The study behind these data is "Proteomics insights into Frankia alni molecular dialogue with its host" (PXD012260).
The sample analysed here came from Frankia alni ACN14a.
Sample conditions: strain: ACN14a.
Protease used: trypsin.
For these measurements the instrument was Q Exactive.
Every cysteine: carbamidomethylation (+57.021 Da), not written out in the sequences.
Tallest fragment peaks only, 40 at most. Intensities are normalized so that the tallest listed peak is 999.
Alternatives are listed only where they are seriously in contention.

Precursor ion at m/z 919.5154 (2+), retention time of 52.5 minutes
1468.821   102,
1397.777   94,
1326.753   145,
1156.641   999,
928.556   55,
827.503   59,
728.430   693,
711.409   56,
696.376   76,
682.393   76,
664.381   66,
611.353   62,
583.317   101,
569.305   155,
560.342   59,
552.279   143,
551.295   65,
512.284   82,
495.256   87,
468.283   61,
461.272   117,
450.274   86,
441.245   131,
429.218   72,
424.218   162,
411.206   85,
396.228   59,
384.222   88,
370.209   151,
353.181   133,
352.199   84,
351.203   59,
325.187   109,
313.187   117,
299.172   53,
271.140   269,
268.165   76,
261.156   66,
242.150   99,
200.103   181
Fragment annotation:
261.156 → y2
461.272 → y4
560.342 → y5
728.430 → y7
827.503 → y8
1156.641 → y11
1326.753 → y13
1397.777 → y14
1468.821 → y15
200.103 → b2
271.140 → b3
370.209 → b4
441.245 → b5
512.284 → b6
569.305 → b7
682.393 → b8
711.409 → y7-NH3
352.199 → b4-H2O
353.181 → b4-NH3
424.218 → b5-NH3
495.256 → b6-NH3
551.295 → b7-H2O
552.279 → b7-NH3
664.381 → b8-H2O
242.150 → int(AAV)
268.165 → int(GIP)
299.172 → int(VAAG)
313.187 → int(AAVA)
429.218 → int(PMTV)
468.283 → int(PAVTV)
Best hit: QAAVAAGIPMTVPAVTVNK, probability 99%
PTMs: none
Chemical formula: C81H140N22O24S
Calculated monoisotopic mass: 1837.0132 Da
Share of listed intensity explained: 86%
From protein: Probable acetyl-CoA acetyltransferase (atoB, Q0RDD4)
Location: 68-86
Protein's organism: Frankia alni
Order not shown by the fragments: Q1-A2, P9-T11, P13-A14, T16-V17, N18-K19